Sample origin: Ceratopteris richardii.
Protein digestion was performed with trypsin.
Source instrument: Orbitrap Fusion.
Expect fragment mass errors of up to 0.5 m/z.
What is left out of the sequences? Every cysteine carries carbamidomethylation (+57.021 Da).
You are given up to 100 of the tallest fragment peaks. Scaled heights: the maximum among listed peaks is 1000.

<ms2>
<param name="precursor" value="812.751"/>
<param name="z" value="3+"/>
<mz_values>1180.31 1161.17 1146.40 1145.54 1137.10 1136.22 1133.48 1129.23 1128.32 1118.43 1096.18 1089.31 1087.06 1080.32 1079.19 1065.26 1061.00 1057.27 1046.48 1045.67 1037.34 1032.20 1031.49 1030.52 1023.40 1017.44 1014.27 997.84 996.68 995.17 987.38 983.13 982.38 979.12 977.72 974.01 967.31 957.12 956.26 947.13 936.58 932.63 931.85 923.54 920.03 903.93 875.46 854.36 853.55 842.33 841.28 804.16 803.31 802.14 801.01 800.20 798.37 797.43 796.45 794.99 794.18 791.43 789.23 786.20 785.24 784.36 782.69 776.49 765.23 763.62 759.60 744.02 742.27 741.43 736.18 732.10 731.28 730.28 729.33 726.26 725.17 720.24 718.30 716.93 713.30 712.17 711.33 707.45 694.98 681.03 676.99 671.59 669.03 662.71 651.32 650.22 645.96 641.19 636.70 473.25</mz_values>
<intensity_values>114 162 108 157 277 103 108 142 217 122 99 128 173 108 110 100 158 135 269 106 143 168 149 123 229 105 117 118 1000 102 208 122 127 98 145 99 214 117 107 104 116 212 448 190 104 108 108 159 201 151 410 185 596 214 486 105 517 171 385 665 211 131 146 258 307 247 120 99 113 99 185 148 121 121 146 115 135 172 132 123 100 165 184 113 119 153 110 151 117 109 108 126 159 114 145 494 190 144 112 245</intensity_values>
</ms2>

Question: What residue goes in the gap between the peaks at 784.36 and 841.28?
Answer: A difference of 56.92 is observed; it matches glycine (G), residue mass 57.02.

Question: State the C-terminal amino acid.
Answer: Lysine, K.

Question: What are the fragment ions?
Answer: 473.25 [y4], 784.36 [y7], 841.28 [y8], 956.26 [y9], 1128.32 [y11], 931.85 [y18²⁺], 996.68 [y19²⁺], 730.28 [b8], 1180.31 [b12], 798.37 [b16²⁺], 875.46 [b18²⁺], 982.38 [b20²⁺], 1096.18 [b22²⁺], 1145.54 [b23²⁺], 712.17 [b14²⁺ or b8-H2O], 842.33 [y8 13C], 1129.23 [y11 13C]

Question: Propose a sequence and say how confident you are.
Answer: GNSSVEGVVHLTQDGDGPTIVQVK - 99%

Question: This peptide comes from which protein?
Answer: Superoxide dismutase [Cu-Zn] (KP509_13G089500, A0A8T2THV0), residues 68 to 91.